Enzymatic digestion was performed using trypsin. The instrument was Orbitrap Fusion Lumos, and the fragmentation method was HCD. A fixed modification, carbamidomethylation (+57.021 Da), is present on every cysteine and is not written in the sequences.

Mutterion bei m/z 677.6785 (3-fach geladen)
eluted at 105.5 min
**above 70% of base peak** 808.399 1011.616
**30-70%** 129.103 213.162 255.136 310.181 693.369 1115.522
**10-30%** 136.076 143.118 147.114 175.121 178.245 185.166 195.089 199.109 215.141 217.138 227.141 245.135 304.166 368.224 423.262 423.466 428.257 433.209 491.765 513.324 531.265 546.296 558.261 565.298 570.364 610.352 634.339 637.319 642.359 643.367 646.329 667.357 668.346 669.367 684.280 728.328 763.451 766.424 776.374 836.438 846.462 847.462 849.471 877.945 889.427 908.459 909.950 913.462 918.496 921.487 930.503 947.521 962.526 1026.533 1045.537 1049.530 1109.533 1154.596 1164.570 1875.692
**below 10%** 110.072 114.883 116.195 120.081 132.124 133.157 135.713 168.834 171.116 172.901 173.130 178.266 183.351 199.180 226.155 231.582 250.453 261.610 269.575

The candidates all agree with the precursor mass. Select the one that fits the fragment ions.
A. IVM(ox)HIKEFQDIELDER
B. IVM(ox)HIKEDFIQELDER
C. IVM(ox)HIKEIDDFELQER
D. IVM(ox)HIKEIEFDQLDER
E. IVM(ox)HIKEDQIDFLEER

(E)
Matched b and y fragment ions: 6 for A, 7 for B, 5 for C, 5 for D and 10 for E.

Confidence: high, 99%
Explained peaks: H immonium at 110.072, F immonium at 120.081, y1 at 175.121, a2 at 185.166, b2 at 213.162, y2 at 304.166, y3 at 433.209, b8++ at 491.765, y4 at 546.296, b5 at 610.352, y5 at 693.369, y6 at 808.399, y13++ at 836.438, b7-H2O at 849.471, y14-CH4SO++ at 877.945, y14++ at 909.950, y7 at 921.487, y8 at 1049.530, y9 at 1164.570